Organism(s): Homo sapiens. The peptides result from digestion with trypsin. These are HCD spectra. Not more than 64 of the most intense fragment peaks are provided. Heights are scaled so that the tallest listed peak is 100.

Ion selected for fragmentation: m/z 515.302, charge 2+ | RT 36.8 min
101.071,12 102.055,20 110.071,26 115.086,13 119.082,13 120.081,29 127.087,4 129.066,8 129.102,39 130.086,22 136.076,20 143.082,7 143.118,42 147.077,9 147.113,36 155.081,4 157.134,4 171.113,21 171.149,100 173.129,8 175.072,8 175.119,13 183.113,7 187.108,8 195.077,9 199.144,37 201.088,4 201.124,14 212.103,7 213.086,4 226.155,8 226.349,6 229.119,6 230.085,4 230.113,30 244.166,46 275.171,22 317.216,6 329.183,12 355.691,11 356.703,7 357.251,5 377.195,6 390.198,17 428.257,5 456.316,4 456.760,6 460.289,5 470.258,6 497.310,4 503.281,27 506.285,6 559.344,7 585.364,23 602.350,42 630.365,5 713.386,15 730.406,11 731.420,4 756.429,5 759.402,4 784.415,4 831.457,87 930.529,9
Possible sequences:
* VVTQVIN(+0.98)GAK: 0.99
Chemical formula: C45H80N12O15; Theoretical neutral mass: 1028.5866 Da; Matched intensity: 56%; Backbone bonds with an ion: 8 of 9; Residues whose order the peaks leave open: G8-A9
Annotation:
147.113: y1
275.171: y3
390.198: y4
503.281: y5
602.350: y6
730.406: y7
831.457: y8
930.529: y9
199.144: b2
428.257: b4
129.102: y1-H2O
130.086: y1-NH3
201.124: y2-NH3
713.386: y7-NH3
456.760: y9-H2O++
171.149: a2
129.066: GA internal
212.103: TQ-H2O internal
229.119: IN(+0.98) internal
230.113: TQ internal
329.183: VTQ internal
101.071: Imm-Q